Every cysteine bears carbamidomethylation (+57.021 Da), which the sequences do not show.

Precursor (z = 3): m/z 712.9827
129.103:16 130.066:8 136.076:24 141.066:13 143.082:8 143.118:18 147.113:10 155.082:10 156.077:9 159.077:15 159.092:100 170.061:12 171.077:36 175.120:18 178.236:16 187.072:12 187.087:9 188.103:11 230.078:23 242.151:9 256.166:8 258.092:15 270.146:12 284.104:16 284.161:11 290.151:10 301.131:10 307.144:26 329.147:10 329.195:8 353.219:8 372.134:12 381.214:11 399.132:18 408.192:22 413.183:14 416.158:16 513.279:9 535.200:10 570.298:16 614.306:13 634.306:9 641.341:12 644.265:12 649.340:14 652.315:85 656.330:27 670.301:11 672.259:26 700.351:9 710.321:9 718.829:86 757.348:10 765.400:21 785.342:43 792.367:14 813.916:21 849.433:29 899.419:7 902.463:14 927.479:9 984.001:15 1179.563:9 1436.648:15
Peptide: GEWNDVPCNYHLPFTCK
Est. probability: 99%
Modified residues: only the fixed ones; Elemental formula: C95H133N25O28S2; Theoretical neutral mass: 2135.9193 Da; Matched intensity: 56%; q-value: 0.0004; Protein: Aggrecan core protein (ACAN, P16112); Position in protein: 2425-2441; Organism: Homo sapiens; Observed mass: 2135.926 Da; Residues the ladder does not order: G1-E2, W3-V6, N9-Y10, P13-F14
Labelled peaks:
  129.103 y1-H2O
  136.076 imm. Y
  147.113 y1
  159.077 a2
  159.092 imm. W
  187.072 b2
  230.078 int. ND
  258.092 int. PC
  301.131 int. WN
  307.144 y2
  329.147 int. NDV
  372.134 int. PCN
  408.192 y3
  416.158 int. WND
  535.200 int. PCNY
  634.306 y5-H2O
  652.315 y5
  670.301 y10^2+
  672.259 int. PCNYH
  710.321 y11-NH3^2+
  718.829 y11^2+
  765.400 y6
  785.342 int. PCNYHL
  902.463 y7
  1179.563 y9
  1436.648 y11

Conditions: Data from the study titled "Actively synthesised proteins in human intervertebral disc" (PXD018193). The sample was prepared from Homo sapiens. Experimental condition: material: annulus fibrosus; clinical group: adolescent idiopathic scoliosis (young, non-degenerated); treatment: ex vivo explant culture with heavy arginine and lysine in hypoxia (1% oxygen); time: 7 days; medium: arginine- and lysine-free alpha-MEM with 10% dialysed FBS, Arg6 and Lys4. The proteins underwent trypsin digestion. MS instrument: Orbitrap Fusion Lumos | fragmentation: HCD.